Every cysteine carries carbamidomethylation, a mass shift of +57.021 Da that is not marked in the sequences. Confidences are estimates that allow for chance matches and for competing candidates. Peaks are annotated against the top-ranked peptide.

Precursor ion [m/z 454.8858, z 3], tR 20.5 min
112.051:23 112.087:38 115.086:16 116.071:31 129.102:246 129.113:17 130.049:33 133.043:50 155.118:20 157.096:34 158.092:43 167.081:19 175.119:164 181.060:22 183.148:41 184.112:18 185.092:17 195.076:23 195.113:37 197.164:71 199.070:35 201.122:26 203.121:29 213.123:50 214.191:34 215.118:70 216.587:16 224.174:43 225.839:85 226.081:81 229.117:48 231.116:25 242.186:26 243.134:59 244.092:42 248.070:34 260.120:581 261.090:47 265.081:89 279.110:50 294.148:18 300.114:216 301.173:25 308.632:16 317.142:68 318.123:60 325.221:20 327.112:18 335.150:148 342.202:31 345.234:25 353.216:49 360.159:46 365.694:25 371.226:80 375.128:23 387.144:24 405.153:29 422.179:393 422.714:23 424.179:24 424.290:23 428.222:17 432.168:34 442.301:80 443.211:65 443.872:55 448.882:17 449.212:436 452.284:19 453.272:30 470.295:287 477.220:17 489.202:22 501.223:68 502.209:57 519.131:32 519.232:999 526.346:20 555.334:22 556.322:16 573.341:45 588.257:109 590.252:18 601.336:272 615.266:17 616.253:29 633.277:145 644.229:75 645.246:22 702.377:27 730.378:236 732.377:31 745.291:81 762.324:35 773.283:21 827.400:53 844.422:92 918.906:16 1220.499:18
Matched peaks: 175.119 -> y1+ | 335.150 -> y2+ | 422.179 -> y3+ | 519.232 -> y4+ | 260.120 -> y4++ | 633.277 -> y5+ | 317.142 -> y5++ | 762.324 -> y6+ | 242.186 -> b2+ | 371.226 -> b3+ | 470.295 -> b4+ | 601.336 -> b5+ | 301.173 -> b5++ | 730.378 -> b6+ | 365.694 -> b6++ | 844.422 -> b7+ | 422.714 -> b7++ | 158.092 -> y1-NH3+ | 318.123 -> y2-NH3+ | 405.153 -> y3-NH3+ | 501.223 -> y4-H2O+ | 502.209 -> y4-NH3+ | 615.266 -> y5-H2O+ | 616.253 -> y5-NH3+ | 308.632 -> y5-NH3++ | 745.291 -> y6-NH3+ | 224.174 -> b2-H2O+ | 353.216 -> b3-H2O+ | 452.284 -> b4-H2O+ | 453.272 -> b4-NH3+ | 827.400 -> b7-NH3+ | 214.191 -> a2+ | 442.301 -> a4+ | 573.341 -> a5+ | 448.882 -> parent-H2O+++ | 449.212 -> parent-NH3+++ | 157.096 -> int. PS-CO | 167.081 -> int. PS-H2O | 185.092 -> int. PS | 201.122 -> int. EV-CO | 203.121 -> int. VM-CO | 226.081 -> int. EN-H2O | 229.117 -> int. EV | 231.116 -> int. VM | 243.134 -> int. IE | 244.092 -> int. EN | 248.070 -> int. SC | 261.090 -> int. ME | 342.202 -> int. IEV | 360.159 -> int. EVM | 489.202 -> int. EVME | 112.087 -> R-NH3 immonium | 129.113 -> R immonium | 133.043 -> C(cam) immonium
Proposed peptides:
1. KIEVMENPSCR 99%
Chemical formula: C55H95N17O19S2 | Error: -5.6 ppm | Explained intensity: 73% | Bond coverage: 9 of 10 | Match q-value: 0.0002 | Protein: AT-rich interactive domain-containing protein 2 (ARID2, Q68CP9) | Residues: 1262-1272 | Protein's organism: Homo sapiens | Residues the ladder does not order: K1-I2

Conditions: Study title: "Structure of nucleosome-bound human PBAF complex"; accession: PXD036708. Origin (species): Homo sapiens. Sample details: strain: Expi293F; material: purified recombinant PBAF complex bound to acetylated nucleosome; treatment: DSS cross-linking with ADP-BeF3. Digestion of the proteins employed trypsin. Spectra were acquired by HCD fragmentation; the instrument was Q Exactive.